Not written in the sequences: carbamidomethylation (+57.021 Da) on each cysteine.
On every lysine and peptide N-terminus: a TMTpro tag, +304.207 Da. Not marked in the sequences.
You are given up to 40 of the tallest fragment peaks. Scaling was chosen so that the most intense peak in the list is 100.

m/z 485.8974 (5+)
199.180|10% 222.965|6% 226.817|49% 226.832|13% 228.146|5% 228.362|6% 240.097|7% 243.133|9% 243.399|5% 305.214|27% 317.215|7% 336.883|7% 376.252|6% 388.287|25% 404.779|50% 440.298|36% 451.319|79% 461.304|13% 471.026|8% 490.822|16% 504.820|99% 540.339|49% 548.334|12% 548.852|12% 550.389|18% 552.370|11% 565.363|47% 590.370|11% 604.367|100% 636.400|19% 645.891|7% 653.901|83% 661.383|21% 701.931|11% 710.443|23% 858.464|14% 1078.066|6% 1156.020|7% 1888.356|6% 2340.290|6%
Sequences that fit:
1. AKAEAQVIIEQANK [0.99]
PTMs: only the fixed ones
Chemical formula: C89[13C]21H188N22[15N]6O31
Calculated mass: 2424.4522 Da
Bonds covered: 11 of 13
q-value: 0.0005
Precursor neutral mass: 2424.451 Da
Residues the ladder does not order: I9-Q11
What each peak is: b_6++ (604.367), b_4++ (504.820), b_7++ (653.901), y_1 (451.319), b_2++ (404.779), b_5++ (540.339), y_2 (565.363), b_3++ (440.298), tag ion (305.214), b_8++ (710.443), y_3 (636.400), y_2-NH3 (548.334), b_8-NH3++ (701.931), int. IE (243.133), b_1 (376.252)

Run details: The digesting enzyme was trypsin. Analysis was carried out on Orbitrap Fusion Lumos.